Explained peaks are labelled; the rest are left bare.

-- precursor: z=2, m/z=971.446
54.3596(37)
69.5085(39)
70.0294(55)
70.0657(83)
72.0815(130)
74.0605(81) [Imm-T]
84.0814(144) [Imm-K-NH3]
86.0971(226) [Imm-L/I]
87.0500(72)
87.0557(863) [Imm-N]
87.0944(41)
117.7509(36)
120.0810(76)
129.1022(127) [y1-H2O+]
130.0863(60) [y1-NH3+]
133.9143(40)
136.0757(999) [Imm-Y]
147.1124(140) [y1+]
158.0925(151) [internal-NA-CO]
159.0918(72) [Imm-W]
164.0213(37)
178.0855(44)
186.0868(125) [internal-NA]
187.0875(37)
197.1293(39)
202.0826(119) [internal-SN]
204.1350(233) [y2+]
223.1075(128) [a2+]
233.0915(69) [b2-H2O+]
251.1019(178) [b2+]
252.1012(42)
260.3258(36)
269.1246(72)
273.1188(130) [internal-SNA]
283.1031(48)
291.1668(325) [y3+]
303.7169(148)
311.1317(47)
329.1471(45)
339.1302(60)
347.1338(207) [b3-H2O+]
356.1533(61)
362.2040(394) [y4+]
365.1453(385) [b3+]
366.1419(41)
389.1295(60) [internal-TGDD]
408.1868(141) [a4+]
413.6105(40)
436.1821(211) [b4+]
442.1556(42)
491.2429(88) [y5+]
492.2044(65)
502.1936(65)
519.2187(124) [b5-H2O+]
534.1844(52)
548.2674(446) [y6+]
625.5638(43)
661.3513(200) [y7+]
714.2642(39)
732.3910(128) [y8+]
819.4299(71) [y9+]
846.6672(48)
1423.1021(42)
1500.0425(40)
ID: YSNATGDDLWSALGEASGK
Posterior probability: 99%
Intensity explained: 78%
Bonds covered: 12 of 18

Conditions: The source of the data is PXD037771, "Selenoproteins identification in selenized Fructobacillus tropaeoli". Origin (species): Fructobacillus tropaeoli. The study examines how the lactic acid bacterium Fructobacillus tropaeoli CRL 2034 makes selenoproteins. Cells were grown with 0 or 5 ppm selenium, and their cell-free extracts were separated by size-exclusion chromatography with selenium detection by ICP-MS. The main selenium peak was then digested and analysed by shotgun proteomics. Protease used: trypsin. Acquired on Q Exactive HF with HCD.